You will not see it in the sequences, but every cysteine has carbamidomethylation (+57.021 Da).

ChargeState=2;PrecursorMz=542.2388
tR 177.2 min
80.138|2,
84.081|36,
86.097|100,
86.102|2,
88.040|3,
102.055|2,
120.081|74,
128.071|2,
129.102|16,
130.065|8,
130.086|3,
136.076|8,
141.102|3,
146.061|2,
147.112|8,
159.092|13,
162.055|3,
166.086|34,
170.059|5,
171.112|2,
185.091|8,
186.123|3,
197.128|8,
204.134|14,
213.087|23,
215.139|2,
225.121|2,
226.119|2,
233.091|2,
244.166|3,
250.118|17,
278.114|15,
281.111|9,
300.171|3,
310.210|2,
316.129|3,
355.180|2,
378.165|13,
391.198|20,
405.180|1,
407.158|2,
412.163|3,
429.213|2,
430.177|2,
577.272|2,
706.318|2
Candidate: NYLWEPDF
Chance of being right: 90%
Monoisotopic mass: 1082.4709 Da; Precursor error: -7.3 ppm; Matched intensity: 72%; Bonds covered: 6 of 7; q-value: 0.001; Residues the ladder does not order: N1-Y2
Fragment ions: 86.097 -> imm(L/I), 88.040 -> imm(D), 102.055 -> imm(E), 120.081 -> imm(F), 136.076 -> imm(Y), 159.092 -> imm(W), 166.086 -> y1, 185.091 -> PD-CO internal, 213.087 -> PD internal, 250.118 -> a2, 278.114 -> b2, 281.111 -> y2, 300.171 -> LW internal, 316.129 -> WE internal, 378.165 -> y3, 391.198 -> b3, 429.213 -> LWE internal, 577.272 -> b4, 706.318 -> b5

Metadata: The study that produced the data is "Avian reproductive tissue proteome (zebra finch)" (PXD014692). Taxon: Taeniopygia guttata. The protein sample was treated with trypsin for digestion. Mass spectrometer: Q Exactive. Fragmentation method: HCD.